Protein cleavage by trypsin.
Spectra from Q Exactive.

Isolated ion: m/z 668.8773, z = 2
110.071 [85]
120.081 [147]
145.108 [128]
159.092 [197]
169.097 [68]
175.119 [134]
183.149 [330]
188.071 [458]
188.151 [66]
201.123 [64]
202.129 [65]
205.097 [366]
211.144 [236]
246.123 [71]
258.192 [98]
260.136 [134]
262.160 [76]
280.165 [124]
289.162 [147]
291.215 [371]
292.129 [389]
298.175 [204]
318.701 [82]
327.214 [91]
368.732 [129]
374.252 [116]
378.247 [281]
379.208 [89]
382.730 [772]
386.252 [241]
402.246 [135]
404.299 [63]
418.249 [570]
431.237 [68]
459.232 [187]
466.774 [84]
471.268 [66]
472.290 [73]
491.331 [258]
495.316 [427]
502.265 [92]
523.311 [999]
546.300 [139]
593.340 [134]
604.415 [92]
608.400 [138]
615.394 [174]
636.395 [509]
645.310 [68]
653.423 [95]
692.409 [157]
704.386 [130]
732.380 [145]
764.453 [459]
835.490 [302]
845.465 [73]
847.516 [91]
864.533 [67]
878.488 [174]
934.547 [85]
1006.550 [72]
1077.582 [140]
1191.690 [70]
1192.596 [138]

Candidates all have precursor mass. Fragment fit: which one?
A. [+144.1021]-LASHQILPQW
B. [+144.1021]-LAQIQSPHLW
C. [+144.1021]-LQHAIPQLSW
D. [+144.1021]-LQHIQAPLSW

(D)

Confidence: 0.99
Fragment matches: 110.071 -> immonium H | 145.108 -> intact tag | 159.092 -> immonium W | 169.097 -> int(AP) | 183.149 -> int(PL-CO) | 201.123 -> int(LS) | 205.097 -> y1 | 211.144 -> int(PL) | 258.192 -> b1 | 280.165 -> int(PLS-H2O) | 292.129 -> y2 | 298.175 -> int(PLS) | 379.208 -> int(QHI) | 382.730 -> b5 2+ | 386.252 -> b2 | 418.249 -> b6 2+ | 466.774 -> b7 2+ | 495.316 -> a3 | 502.265 -> y4 | 523.311 -> b3 | 608.400 -> a4 | 636.395 -> b4 | 764.453 -> b5 | 835.490 -> b6